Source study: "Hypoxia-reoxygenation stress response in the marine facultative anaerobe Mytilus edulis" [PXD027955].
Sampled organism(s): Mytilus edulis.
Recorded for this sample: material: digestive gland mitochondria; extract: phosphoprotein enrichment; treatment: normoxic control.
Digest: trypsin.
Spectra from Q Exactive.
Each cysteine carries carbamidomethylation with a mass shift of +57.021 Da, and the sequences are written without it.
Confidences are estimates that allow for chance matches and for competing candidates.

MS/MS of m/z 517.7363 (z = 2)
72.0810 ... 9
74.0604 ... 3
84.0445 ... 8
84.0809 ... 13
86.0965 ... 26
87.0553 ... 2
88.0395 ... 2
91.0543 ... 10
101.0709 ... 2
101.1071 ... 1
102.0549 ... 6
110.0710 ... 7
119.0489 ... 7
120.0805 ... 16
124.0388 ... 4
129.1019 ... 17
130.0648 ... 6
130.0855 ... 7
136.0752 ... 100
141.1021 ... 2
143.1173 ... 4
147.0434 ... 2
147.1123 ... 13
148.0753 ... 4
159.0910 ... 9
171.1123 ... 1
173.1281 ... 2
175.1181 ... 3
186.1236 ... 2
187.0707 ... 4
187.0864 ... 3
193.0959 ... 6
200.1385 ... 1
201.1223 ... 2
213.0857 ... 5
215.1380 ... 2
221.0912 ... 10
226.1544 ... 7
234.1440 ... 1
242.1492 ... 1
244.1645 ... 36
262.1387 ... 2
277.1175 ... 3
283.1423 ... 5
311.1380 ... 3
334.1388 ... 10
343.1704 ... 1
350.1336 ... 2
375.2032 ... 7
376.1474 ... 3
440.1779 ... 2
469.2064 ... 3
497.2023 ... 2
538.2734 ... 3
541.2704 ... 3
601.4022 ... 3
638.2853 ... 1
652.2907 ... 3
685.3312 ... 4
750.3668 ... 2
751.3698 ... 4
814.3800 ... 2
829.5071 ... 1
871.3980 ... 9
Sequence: YGEFYMPK
Estimated probability: 0.99
Chemical formula: C50H67N9O13S | Calculated monoisotopic mass: 1033.4579 Da | Explained intensity: 67% | Backbone bonds with an ion: 7 of 7 | Protein match: Vitellogenin (MEDL_8662, A0A8S3QDI8) | Location: 2201-2208 | Precursor neutral mass: 1033.458 Da
Peak assignments: y1 147.1123; y2 244.1645; y3 375.2032; y4 538.2734; y5 685.3312; y5^2 343.1704; y6 814.3800; y7 871.3980; b2 221.0912; b3 350.1336; b4 497.2023; y1-H2O 129.1019; y1-NH3 130.0855; y2-H2O 226.1544; a2 193.0959; a4 469.2064; internal-GE 187.0707; internal-EF 277.1175; internal-FY-CO 283.1423; internal-FY 311.1380; internal-GEF 334.1388; internal-EFY 440.1779; immonium E-H2O 84.0445; immonium K-NH3 84.0809; immonium K 101.1071; immonium E 102.0549; immonium F 120.0805; immonium Y 136.0752